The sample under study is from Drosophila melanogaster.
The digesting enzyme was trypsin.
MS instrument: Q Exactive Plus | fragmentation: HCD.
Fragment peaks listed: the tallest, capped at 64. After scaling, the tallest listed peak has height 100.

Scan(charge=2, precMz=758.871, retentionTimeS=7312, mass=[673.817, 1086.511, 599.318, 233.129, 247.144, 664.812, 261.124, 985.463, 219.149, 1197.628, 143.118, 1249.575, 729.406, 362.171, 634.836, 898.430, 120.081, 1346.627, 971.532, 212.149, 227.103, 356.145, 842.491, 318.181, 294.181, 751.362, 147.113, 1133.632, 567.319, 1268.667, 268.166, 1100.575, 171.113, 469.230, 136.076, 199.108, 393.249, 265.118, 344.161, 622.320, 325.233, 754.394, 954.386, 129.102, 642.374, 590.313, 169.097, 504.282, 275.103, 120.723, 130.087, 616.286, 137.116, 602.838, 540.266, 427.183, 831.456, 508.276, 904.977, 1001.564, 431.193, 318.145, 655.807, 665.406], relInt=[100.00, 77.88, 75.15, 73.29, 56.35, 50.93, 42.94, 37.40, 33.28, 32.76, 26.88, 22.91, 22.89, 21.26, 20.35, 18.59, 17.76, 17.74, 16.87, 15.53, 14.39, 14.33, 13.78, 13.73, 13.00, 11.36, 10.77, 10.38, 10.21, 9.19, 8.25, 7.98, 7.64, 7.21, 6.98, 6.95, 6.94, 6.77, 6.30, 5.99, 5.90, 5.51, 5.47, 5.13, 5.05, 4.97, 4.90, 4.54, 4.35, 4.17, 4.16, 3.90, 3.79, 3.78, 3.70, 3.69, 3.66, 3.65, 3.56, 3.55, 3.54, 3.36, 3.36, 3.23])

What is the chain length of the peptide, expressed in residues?
The peptide has 13 residues.

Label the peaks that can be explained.
147.113 is y1 +K; 294.181 is y2 +F; 393.249 is y3 +V; 508.276 is y4 +D; 622.320 is y5 +N; 751.362 is y6 +E; 898.430 is y7 +F; 985.463 is y8 +S; 1086.511 is y9 +T; 1249.575 is y10 +Y; 1346.627 is y11 +P; 673.817 is y11^2+; 171.113 is b2 +GL; 268.166 is b3 +P; 129.102 is y1-H2O; 130.087 is y1-NH3; 616.286 is y10-H2O^2+; 664.812 is y11-H2O^2+; 143.118 is a2; 219.149 is VF-CO internal; 233.129 is PY-CO internal; 247.144 is VF internal; 261.124 is PY internal; 265.118 is YT internal; 344.161 is PYT-H2O internal; 362.171 is PYT internal; 120.081 is imm. F; 136.076 is imm. Y

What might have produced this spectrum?
GLPYTSFENDVFK
Match probability: 99%
Alternatives: none close

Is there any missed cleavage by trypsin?
Missed cleavages: none.